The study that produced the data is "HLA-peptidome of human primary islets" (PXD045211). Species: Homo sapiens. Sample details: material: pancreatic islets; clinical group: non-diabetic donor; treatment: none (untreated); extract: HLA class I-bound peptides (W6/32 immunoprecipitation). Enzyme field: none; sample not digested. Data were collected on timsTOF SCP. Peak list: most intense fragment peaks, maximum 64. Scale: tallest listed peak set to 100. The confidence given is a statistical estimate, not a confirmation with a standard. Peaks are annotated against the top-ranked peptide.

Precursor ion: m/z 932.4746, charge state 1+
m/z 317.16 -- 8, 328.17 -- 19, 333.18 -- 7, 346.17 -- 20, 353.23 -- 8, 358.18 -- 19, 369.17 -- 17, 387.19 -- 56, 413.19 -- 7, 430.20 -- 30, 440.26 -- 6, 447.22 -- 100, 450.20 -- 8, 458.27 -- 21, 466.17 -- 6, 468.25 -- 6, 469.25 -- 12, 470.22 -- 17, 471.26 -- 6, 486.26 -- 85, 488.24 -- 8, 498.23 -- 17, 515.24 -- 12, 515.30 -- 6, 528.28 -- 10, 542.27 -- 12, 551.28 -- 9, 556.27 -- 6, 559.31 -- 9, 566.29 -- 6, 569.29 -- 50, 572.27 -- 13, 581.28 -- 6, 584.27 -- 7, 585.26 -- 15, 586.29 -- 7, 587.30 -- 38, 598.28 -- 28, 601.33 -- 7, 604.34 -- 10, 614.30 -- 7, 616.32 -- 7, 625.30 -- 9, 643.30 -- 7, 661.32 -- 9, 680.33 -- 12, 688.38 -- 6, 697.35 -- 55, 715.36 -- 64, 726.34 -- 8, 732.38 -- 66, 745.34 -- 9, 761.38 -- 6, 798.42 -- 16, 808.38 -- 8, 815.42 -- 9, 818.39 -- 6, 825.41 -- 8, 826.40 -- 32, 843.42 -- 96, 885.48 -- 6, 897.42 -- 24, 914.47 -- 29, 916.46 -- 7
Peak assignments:
mz,ion
328.17,y3-H2O
346.17,y3
358.18,internal-TQQ
369.17,b4-H2O
387.19,b4
430.20,y4-NH3
447.22,y4
458.27,a5
468.25,b5-H2O
486.26,b5
528.28,y5-H2O
559.31,a6
569.29,b6-H2O
587.30,b6
643.30,y6-H2O
661.32,y6
697.35,b7-H2O
715.36,b7
815.42,a8
825.41,b8-H2O
826.40,b8-NH3
843.42,b8
Likeliest peptide: SLADVTQQA
Certainty: 99%
Runners-up: none found
Molecular formula: C38H65N11O16
Calculated mass: 931.4611 Da
Matched intensity: 61%
Backbone bonds with an ion: 6 of 8
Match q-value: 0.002
Protein match: Receptor-type tyrosine-protein phosphatase-like N (PTPRN, Q16849)
Protein's organism: Homo sapiens
Measured neutral mass: 931.467 Da
Order taken from the database: S1-A3